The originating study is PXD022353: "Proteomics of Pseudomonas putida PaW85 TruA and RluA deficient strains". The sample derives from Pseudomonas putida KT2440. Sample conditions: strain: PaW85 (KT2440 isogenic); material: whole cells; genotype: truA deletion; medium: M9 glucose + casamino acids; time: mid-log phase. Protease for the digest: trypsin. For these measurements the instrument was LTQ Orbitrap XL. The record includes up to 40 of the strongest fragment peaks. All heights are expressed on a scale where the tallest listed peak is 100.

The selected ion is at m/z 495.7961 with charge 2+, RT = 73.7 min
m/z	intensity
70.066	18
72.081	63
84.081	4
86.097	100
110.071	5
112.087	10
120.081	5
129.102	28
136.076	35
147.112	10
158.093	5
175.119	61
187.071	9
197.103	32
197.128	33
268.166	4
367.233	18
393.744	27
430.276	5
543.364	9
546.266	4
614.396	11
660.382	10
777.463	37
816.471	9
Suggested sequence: GRYALVVGR
Conf.: firm
Modifications: none
Elemental formula: C44H75N15O11
Monoisotopic mass: 989.5770 Da
Intensity explained: 70%
Bond coverage: 6 of 8
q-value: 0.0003
Taxon: Pseudomonas putida
Residues the ladder does not order: G1-R2, V7-G8
Assignments: 72.08: V immonium, 86.10: L/I immonium, 112.09: R-NH3 immonium, 136.08: Y immonium, 158.09: y1-NH3, 175.12: y1, 197.10: b2-NH3, 430.28: y4, 543.36: y5, 614.40: y6, 660.38: b6, 777.46: y7, 816.47: b8